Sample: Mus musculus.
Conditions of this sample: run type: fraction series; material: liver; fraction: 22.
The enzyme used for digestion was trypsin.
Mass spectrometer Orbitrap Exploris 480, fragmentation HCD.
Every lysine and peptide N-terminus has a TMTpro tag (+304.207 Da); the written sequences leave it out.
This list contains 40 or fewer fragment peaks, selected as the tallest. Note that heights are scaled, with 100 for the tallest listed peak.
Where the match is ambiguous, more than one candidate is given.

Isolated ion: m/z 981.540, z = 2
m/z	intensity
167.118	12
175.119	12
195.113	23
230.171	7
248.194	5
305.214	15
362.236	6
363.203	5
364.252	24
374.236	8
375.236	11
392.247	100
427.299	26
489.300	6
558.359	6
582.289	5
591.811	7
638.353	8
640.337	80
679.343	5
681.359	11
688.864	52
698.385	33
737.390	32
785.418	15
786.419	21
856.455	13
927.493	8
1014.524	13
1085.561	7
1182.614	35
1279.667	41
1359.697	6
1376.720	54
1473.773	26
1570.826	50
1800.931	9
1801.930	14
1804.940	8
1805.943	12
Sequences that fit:
#1 SPPPPPASAASPPESLR: near certain, 99%
Molecular formula: C81[13C]7H141N21[15N]2O27
Calculated mass: 1961.0543 Da
Protein's organism: Mus musculus
Order taken from the database: P12-E14, S15-L16
Identified fragments:
167.12 → PP-CO internal
175.12 → y1
195.11 → PP internal
305.21 → whole tag
363.20 → PPPA internal
364.25 → a1
375.24 → y3
392.25 → b1
489.30 → b2
558.36 → a3
591.81 → y12²⁺
640.34 → y13²⁺
681.36 → y6-NH3
688.86 → y14²⁺
698.39 → y6
737.39 → y15²⁺
785.42 → y7
856.46 → y8
927.49 → y9
1014.52 → y10
1085.56 → y11
1182.61 → y12
1279.67 → y13
1359.70 → y14-NH3
1376.72 → y14
1473.77 → y15
1570.83 → y16